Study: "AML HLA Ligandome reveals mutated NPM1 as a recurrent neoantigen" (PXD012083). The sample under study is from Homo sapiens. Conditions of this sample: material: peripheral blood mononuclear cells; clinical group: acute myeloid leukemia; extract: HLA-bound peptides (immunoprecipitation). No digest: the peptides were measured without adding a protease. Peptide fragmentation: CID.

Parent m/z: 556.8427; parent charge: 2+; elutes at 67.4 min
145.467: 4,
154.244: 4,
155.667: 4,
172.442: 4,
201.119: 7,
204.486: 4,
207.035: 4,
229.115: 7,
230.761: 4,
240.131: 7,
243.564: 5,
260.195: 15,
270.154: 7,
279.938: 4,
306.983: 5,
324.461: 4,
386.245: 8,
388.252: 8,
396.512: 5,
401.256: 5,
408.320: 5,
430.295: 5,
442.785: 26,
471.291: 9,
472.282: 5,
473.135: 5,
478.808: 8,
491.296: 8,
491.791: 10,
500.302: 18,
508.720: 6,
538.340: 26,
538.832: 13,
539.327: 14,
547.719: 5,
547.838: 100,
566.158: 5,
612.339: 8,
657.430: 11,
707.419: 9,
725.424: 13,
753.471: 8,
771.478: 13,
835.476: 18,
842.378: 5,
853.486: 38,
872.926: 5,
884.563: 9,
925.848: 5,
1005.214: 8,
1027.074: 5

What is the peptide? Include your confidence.
- EVINRIQKL (99%)

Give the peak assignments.
y2 (260.195), y3 (388.252), y5 (657.430), y6 (771.478), y6²⁺ (386.245), y7 (884.563), y7²⁺ (442.785), b2 (229.115), b5 (612.339), b6 (725.424), b7 (853.486), b8²⁺ (491.296), b6-H2O (707.419), b7-H2O (835.476), a2 (201.119), parent-H2O²⁺ (547.838)